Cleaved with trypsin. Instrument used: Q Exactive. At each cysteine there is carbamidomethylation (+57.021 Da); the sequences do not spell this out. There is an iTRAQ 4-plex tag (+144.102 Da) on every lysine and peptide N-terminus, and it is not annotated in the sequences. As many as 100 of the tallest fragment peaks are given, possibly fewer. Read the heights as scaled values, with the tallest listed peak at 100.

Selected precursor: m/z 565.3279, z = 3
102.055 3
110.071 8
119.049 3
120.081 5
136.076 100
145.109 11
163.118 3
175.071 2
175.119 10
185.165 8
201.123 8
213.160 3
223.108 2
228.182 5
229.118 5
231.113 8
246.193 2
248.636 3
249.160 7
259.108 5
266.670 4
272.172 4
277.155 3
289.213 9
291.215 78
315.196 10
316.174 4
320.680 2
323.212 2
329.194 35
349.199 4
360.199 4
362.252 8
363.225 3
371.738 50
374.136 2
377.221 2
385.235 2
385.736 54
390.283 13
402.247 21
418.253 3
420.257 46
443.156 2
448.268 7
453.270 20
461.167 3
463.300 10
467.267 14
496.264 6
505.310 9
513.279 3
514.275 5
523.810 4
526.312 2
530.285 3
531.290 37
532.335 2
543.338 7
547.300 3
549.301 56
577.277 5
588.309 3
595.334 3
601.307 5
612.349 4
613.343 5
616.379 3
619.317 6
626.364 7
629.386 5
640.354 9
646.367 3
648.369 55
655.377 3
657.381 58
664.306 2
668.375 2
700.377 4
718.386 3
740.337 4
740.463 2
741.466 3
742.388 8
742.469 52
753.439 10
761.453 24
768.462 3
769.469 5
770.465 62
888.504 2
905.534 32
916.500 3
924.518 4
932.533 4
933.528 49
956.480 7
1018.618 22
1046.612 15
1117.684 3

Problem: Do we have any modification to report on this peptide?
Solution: Negative.

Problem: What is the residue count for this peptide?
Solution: The peptide is 11 residues long.

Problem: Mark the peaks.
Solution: 102.055: E immonium, 136.076: Y immonium, 145.109: intact tag, 185.165: int. LV-CO, 201.123: int. VE-CO, 213.160: int. LV, 229.118: int. VE, 249.160: int. LY-CO, 272.172: b3++, 277.155: int. LY, 291.215: y1, 316.174: y4-NH3++, 320.680: b4-NH3++, 329.194: b4++, 377.221: b5-NH3++, 385.736: b5++, 402.247: y2-H2O, 420.257: y2, 467.267: b6++, 523.810: b7++, 526.312: b3-NH3, 531.290: y3-H2O, 543.338: b3, 549.301: y3, 629.386: a4, 640.354: b4-NH3, 648.369: y4, 657.381: b4, 742.469: a5, 753.439: b5-NH3, 761.453: y5, 770.465: b5, 905.534: a6, 916.500: b6-NH3, 924.518: y6, 933.528: b6, 1018.618: a7, 1046.612: b7

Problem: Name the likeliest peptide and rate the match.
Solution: RLENLYLVEEK (0.99)

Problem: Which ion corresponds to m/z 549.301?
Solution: mz=549.301; ion=y3; description=the last 3 residues (EEK), charge 1+

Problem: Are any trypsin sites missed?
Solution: 1, after R1.